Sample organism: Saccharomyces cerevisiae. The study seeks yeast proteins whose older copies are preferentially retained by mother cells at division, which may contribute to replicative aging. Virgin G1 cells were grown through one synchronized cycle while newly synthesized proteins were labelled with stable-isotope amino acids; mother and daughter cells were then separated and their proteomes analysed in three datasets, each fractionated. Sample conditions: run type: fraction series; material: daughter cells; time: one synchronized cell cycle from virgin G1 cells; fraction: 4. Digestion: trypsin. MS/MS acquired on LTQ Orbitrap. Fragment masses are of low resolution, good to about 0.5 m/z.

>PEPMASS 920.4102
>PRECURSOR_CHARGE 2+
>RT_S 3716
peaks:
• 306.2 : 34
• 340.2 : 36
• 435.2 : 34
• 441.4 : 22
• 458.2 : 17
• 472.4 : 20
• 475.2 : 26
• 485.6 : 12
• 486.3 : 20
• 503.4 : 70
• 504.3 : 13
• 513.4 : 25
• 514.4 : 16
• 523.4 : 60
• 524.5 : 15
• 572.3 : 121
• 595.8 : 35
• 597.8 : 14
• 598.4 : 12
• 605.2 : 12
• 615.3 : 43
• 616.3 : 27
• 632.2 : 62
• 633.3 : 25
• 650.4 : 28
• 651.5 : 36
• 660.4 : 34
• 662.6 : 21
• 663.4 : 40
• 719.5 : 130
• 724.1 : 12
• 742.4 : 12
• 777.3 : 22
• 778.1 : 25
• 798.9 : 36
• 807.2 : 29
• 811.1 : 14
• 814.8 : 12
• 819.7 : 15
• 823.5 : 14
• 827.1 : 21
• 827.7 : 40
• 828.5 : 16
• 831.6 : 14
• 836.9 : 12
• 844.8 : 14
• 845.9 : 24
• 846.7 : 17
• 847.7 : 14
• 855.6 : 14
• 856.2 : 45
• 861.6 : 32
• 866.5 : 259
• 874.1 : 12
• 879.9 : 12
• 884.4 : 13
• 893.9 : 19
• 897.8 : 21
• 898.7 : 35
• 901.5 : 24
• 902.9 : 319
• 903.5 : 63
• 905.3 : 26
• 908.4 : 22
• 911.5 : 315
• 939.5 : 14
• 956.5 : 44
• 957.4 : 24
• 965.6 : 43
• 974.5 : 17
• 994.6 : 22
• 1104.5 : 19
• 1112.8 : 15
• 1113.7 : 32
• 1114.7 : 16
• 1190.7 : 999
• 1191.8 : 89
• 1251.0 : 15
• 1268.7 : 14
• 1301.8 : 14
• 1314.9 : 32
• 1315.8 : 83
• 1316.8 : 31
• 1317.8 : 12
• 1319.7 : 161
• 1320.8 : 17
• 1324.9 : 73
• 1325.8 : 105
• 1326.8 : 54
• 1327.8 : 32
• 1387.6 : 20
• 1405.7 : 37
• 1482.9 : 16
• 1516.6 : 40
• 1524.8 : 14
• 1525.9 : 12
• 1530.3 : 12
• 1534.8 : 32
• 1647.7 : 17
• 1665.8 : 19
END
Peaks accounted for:
- 306.2: y2
- 340.2: b3-18
- 435.2: y3
- 503.4: b4-18
- 572.3: y4
- 650.4: b5
- 660.4: y10^2
- 719.5: y5
- 856.2: y13^2
- 866.5: y6
- 911.5: p-18^2
- 956.5: b8-18
- 957.4: b8-18 13C
- 965.6: y7
- 1190.7: y9
- 1191.8: y9 13C
- 1319.7: y10
- 1320.8: y10 13C
- 1405.7: b11
- 1534.8: b12
- 1665.8: b13
Plausible peptides:
#1 ENNYEPQVFFHEMR	0.99
Monoisotopic mass: 1838.8046 Da
Error: +0.7 ppm
Intensity explained: 53%
Bonds covered: 10 of 13
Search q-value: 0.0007
From protein: C-22 sterol desaturase ERG5 (ERG5, P54781)
Organism: Saccharomyces cerevisiae
Measured neutral mass: 1838.806 Da